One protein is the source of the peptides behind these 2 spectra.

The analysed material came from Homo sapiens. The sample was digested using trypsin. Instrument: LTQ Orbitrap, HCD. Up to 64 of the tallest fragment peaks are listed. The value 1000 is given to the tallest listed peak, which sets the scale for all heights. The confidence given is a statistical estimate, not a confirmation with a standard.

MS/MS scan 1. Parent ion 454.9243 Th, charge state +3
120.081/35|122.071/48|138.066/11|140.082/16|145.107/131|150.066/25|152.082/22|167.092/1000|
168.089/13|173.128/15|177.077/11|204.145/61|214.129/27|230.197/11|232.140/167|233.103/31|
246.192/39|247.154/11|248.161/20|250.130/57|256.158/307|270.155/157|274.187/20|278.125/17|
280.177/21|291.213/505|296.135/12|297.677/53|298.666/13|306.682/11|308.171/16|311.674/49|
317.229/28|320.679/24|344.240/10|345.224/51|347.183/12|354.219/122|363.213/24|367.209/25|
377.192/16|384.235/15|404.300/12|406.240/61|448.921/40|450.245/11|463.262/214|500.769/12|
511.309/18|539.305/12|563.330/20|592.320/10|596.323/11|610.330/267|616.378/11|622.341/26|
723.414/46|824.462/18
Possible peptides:
  (+144.10)-SLH(+57.02)TLFGDK(+144.10), high
Identified fragments: immonium F (120.08), tag ion (145.11), a1 (204.15), b1 (232.14), b3++ (270.16), y1-NH3 (274.19), int H(+57.02)T-H2O (278.13), int LH(+57.02)-CO (280.18), y1 (291.21), int H(+57.02)T (296.14), int LH(+57.02) (308.17), b4-H2O++ (311.67), a2 (317.23), b4++ (320.68), b2 (345.22), y2 (406.24), precursor-H2O+++ (448.92), y3 (463.26), y7-H2O++ (500.77), a3 (511.31), b3 (539.31), y4-H2O (592.32), y4 (610.33), b4-H2O (622.34), y5 (723.41), y6 (824.46)

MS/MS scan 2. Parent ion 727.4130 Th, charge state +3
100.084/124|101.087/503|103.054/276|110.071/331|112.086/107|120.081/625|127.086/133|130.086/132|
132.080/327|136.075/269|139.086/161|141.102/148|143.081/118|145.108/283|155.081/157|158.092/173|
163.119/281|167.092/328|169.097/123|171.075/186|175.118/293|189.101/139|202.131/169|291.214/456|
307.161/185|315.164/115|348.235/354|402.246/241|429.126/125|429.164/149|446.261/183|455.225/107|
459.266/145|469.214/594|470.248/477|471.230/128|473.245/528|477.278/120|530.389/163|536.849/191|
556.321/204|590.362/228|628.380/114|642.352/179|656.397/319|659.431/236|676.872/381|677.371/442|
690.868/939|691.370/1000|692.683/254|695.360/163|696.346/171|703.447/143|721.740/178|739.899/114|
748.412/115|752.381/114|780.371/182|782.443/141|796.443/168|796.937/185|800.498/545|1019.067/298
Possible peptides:
  (+144.10)-LK(+144.10)EC(+57.02)C(+57.02)EK(+144.10)PLLE(+57.02)K(+144.10), high
Identified fragments: tag ion (145.11), y1 (291.21), y2-H2O (459.27), y2 (477.28), b2 (530.39), y6++ (536.85), y3 (590.36), b3 (659.43), b7++ (690.87), b7++ M+1 (691.37), y4 (703.45), precursor-NH3+++ (721.74), y5 (800.50)

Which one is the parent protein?
Albumin (ALB, P02768).

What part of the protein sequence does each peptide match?
SLHTLFGDK (89-97), LKECCEKPLLEK (299-310).

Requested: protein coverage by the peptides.
3% of the protein: 21 of 609 residues.